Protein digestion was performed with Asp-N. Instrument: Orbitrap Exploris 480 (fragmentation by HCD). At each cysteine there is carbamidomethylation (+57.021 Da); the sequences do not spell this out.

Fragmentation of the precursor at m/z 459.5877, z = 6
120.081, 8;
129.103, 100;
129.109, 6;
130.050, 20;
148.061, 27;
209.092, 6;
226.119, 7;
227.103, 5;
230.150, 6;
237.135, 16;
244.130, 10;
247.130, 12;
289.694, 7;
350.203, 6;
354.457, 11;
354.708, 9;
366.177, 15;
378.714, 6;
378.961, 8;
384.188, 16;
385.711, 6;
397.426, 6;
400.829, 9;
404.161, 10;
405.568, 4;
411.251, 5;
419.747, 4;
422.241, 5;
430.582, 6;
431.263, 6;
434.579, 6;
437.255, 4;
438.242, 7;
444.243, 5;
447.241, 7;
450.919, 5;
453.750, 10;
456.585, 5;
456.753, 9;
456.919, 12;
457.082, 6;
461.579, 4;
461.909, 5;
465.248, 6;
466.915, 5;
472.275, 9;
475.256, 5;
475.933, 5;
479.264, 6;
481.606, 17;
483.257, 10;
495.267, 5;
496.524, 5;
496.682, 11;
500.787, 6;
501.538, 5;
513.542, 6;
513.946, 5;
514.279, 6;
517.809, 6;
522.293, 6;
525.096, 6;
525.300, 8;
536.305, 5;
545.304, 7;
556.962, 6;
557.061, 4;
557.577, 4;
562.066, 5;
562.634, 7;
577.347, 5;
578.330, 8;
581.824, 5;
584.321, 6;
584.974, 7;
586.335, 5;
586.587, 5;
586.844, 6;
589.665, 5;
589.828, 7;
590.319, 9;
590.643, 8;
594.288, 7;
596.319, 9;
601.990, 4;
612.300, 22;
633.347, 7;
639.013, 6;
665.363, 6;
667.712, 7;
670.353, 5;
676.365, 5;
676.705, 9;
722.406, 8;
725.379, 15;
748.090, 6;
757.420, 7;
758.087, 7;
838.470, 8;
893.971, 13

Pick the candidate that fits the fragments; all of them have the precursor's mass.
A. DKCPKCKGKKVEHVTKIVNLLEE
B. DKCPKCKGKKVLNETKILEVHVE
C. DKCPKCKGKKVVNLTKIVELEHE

DKCPKCKGKKVLNETKILEVHVE, choice B.

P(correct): 0.99
Marked peaks: y1 (148.061), y2 (247.130), y3 (384.188), y4 (483.257), y5 (612.300), y6 (725.379), y7 (838.470), b2 (244.130), b3 (404.161), b11++ (665.363), b12+++ (481.606), b14+++ (562.634), b15++ (893.971), b15+++ (596.319), b16+++ (639.013), b17+++ (676.705), b19+++ (757.420), y1-H2O (130.050), y3-H2O (366.177), y4-H2O (465.248), y5-H2O (594.288), y9-H2O++ (525.300), y10-H2O++ (589.828), y10-NH3++ (590.319), b2-H2O (226.119), b2-NH3 (227.103), precursor-H2O^6 (456.585), precursor-NH3^6 (456.753), int. ETKI (472.275), int. LEVH (479.264), int. KCPK (514.279), precursor-NH3^6 13C (456.919), precursor-NH3^6 13C2 (457.082)